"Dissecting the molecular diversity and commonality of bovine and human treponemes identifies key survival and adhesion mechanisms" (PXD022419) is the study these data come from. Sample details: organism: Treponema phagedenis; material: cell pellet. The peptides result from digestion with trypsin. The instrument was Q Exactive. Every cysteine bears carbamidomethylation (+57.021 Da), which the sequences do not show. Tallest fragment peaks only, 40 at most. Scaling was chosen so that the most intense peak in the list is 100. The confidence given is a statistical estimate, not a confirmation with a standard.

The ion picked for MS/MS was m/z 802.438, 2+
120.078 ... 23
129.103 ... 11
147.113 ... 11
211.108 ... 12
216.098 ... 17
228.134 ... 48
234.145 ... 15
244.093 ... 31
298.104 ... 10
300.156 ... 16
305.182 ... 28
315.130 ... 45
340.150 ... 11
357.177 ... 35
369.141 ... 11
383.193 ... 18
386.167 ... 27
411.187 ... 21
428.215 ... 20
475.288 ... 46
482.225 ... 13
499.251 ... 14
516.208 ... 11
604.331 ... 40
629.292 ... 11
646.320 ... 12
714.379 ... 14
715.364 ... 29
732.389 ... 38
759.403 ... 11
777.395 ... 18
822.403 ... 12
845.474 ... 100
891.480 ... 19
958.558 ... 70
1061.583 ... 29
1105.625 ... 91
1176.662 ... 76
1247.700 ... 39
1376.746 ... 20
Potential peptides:
  INEAAFILQEGIASK, 0.99
Formula: C72H118N18O23
Calculated mass: 1602.8617 Da
Explained intensity: 87%
Protein match: 3-hydroxybutyryl-CoA dehydrogenase (hbd, A0A0B7GU11)
Position in protein: 192-206
Peptide ends: one end was not made by the enzyme
Order not shown by the fragments: I1-N2, G11-I12
Fragment annotation: 129.103 (y1-H2O), 147.113 (y1), 211.108 (b2-NH3), 216.098 (NE-CO internal), 228.134 (b2), 234.145 (y2), 244.093 (NE internal), 300.156 (EGI internal), 305.182 (y3), 315.130 (NEA internal), 340.150 (b3-NH3), 357.177 (b3), 386.167 (NEAA internal), 411.187 (b4-NH3), 428.215 (b4), 475.288 (y5), 482.225 (b5-NH3), 499.251 (b5), 604.331 (y6), 629.292 (b6-NH3), 646.320 (b6), 714.379 (y7-H2O), 715.364 (y7-NH3), 732.389 (y7), 759.403 (b7), 845.474 (y8), 958.558 (y9), 1105.625 (y10), 1176.662 (y11), 1247.700 (y12), 1376.746 (y13)